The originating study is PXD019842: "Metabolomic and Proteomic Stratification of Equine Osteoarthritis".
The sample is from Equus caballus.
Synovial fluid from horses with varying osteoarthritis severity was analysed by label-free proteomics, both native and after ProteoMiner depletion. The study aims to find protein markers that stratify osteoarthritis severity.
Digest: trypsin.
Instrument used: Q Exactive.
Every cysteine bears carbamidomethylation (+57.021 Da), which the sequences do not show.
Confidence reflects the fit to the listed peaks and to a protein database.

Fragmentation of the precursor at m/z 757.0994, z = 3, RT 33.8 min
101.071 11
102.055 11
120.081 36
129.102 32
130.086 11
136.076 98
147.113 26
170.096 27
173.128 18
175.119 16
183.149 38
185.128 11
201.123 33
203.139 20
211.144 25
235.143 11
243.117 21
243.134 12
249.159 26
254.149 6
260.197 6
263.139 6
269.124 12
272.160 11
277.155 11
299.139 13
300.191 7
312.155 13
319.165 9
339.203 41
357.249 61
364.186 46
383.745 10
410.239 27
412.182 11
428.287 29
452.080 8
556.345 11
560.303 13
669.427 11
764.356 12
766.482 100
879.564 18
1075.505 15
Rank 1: IYSNQSALESLALIPLQAPLK (prob. 0.99)
PTMs: none; Elemental formula: C104H173N25O31; Calculated mass: 2268.2729 Da; Intensity explained: 77%; Cleavages seen: 11 of 20; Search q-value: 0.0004; Protein: Phospholipid transfer protein (PLTP, F7CR03); Residues: 446-466; Protein's organism: Equus caballus; Neutral mass: 2268.276 Da
Ion assignments:
y7 766.482
immonium Y 136.076
y3 357.249
b3 364.186
int(PLQ) 339.203
int(IP-CO) 183.149
int(SL) 201.123
y1-H2O 129.102
y4 428.287
int(PLQA) 410.239
y1 147.113
a2 249.159
int(IP) 211.144
y8 879.564
int(SL-CO) 173.128
b10-H2O 1075.505
int(LE) 243.134
b7 764.356
immonium E 102.055
b2 277.155
immonium Q 101.071
int(AL) 185.128
int(SAL) 272.160
y6 669.427
y1-NH3 130.086
y5 556.345
y7++ 383.745
int(SAL-H2O) 254.149
y2 260.197